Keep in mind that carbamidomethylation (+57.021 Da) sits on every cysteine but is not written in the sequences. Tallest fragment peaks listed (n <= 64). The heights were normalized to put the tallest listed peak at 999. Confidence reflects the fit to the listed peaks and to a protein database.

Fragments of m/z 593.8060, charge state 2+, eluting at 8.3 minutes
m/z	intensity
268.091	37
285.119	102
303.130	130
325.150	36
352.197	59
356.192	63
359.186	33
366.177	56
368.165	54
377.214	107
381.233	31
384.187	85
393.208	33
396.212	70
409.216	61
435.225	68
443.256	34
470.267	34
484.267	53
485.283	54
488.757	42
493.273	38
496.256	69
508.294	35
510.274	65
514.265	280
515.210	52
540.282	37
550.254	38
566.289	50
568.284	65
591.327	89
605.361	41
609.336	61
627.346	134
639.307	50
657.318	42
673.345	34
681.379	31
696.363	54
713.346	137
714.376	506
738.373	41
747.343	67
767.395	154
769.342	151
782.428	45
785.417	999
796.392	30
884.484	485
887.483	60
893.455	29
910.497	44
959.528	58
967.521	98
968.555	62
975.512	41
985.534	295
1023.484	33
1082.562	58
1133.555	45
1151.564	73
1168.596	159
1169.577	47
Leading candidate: SNTVASLHTEK (99%)
Mods: none | Chemical formula: C49H83N15O19 | Monoisotopic mass: 1185.5990 Da | Error: -1.3 ppm | Matched intensity: 61% | Cleavages seen: 6 of 10 | Protein match: Apolipoprotein B-100 (APOB, P04114) | Position in protein: 2854-2864 | Precursor neutral mass: 1185.597 Da | Order not shown by the fragments: S1-N2, H8-K11
Interpreted peaks:
y4: 514.265
y5: 627.346
y6: 714.376
y7: 785.417
y7²⁺: 393.208
y8: 884.484
y9: 985.534
y9²⁺: 493.273
b3: 303.130
b7: 673.345
y3-H2O: 359.186
y4-H2O: 496.256
y5-H2O: 609.336
y6-H2O: 696.363
y7-H2O: 767.395
y9-H2O: 967.521
y9-H2O²⁺: 484.267
y10-NH3: 1082.562
b3-H2O: 285.119
b4-H2O: 384.187
b9-H2O: 893.455
b10-NH3: 1023.484
int. LHT: 352.197

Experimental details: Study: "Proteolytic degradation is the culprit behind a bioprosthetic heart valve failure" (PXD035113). The biological source of the sample is Homo sapiens. Digestion: trypsin. Measured on maXis.